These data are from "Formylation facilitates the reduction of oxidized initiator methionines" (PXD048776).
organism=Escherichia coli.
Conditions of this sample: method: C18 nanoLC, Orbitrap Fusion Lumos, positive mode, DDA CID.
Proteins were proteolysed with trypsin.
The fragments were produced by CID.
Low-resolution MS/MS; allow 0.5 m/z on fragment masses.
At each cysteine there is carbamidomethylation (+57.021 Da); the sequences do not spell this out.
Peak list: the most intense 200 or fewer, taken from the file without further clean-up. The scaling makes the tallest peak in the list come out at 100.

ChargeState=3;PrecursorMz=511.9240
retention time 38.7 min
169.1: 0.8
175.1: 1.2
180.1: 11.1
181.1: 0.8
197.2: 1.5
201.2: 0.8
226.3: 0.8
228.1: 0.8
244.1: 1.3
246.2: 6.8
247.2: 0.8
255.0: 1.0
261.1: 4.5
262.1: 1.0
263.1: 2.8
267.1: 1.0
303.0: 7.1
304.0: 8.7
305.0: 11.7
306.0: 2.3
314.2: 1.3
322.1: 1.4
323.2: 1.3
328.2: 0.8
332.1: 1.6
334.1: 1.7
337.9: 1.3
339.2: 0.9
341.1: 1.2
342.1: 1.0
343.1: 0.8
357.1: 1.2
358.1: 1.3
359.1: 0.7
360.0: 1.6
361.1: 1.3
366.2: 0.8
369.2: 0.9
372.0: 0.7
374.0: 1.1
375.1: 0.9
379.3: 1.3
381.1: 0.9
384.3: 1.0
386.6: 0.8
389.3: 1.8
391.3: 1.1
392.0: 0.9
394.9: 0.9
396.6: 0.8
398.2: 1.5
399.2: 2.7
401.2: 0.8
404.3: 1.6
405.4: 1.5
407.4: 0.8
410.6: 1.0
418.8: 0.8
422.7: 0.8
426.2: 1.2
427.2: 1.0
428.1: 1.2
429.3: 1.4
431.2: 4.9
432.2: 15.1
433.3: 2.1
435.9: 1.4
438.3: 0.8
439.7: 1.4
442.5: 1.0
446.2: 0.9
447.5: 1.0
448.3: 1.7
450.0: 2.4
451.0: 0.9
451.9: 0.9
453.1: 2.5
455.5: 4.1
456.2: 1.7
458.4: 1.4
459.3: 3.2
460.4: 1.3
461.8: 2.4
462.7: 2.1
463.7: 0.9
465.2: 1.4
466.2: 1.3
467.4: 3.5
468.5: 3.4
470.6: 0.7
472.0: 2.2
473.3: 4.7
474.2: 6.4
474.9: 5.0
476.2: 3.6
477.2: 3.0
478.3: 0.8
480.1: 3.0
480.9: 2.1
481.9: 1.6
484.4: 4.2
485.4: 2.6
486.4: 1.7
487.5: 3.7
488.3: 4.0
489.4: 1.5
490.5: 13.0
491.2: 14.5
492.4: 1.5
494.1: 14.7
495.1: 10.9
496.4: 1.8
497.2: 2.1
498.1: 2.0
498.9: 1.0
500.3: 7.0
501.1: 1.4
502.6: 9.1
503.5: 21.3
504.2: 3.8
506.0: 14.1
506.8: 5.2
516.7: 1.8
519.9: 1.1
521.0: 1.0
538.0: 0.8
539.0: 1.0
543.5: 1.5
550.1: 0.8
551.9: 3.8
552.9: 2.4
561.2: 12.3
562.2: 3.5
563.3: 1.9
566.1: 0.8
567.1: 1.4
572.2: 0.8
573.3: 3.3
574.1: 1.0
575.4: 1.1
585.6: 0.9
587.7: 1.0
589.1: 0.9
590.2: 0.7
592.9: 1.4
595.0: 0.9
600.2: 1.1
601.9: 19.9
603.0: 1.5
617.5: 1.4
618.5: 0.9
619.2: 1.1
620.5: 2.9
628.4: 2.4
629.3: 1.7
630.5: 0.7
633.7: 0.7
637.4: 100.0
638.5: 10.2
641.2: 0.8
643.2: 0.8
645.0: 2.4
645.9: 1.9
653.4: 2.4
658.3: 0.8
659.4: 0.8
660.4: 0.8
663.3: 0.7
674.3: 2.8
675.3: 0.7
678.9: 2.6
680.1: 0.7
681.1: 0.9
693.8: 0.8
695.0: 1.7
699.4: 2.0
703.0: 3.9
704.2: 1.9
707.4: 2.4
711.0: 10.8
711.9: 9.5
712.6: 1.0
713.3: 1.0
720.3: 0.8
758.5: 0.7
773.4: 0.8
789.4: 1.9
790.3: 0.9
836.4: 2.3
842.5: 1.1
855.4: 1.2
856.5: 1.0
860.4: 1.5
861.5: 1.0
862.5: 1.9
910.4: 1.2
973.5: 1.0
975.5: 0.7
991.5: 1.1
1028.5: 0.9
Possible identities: {"IM[Oxidation]AGIDKDIEGEAR": "almost certain"}
Modified residues: oxidation on M2; Calculated monoisotopic mass: 1532.7505 Da; Error: -0.2 ppm; Intensity explained: 35%; Backbone bonds with an ion: 9 of 13; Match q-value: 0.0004; Source protein: Energy-dependent translational throttle protein EttA (ettA, P0A9W4); Position in protein: 51-64; Observed mass: 1532.750 Da
What each peak is:
  246.2 y2
  261.1 b2
  304.0 a3
  432.2 y4
  433.3 y4 13C
  459.3 y8^2
  487.5 b9^2
  506.0 p-H2O^3
  551.9 b10^2
  561.2 y5
  562.2 y5 13C
  573.3 y10^2
  601.9 y11^2
  637.4 y12^2
  645.0 b12^2
  674.3 y6
  675.3 y6 13C
  711.0 y13^2